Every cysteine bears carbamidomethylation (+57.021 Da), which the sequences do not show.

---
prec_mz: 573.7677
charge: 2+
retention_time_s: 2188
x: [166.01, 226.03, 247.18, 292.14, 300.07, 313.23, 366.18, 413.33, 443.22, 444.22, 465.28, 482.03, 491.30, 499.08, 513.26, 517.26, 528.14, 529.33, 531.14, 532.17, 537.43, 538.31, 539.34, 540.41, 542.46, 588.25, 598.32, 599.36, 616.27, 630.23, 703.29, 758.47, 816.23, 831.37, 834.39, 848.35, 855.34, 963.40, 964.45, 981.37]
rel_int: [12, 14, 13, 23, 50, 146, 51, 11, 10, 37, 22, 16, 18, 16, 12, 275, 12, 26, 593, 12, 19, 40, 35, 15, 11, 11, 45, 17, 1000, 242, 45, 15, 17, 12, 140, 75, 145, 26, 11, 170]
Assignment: SGFPQVSMFF - almost certain, 99%
Molecular formula: C55H75N11O14S
Theoretical neutral mass: 1145.5216 Da
Error: -0.6 ppm
Share of listed intensity explained: 85%
Backbone bonds with an ion: 6 of 9
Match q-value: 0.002
Cleavage: one end was not made by the enzyme
Residues whose order the peaks leave open: S1-F3, P4-Q5
Fragment assignments: b6 at 616.27, y4 at 531.14, b5 at 517.26, y5 at 630.23, b9 at 981.37, y2 at 313.23, y7 at 855.34, b8 at 834.39, b6-H2O at 598.32, b7 at 703.29, y3 at 444.22, b9-H2O at 963.40, b3 at 292.14, b6-H2O iso1 at 599.36, y1 at 166.01, y4 iso1 at 532.17

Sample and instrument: In terms of species, the sample is from Homo sapiens. Conditions of this sample: material: plasma; extract: pull-down eluate, SDS-PAGE gel band, trypsin and chymotrypsin in-gel digest; fraction: gel spot 14. The digesting enzyme was chymotrypsin. Fragmentation was carried out by CID, with LTQ Orbitrap as the instrument. Expect fragment mass errors of up to 0.5 m/z.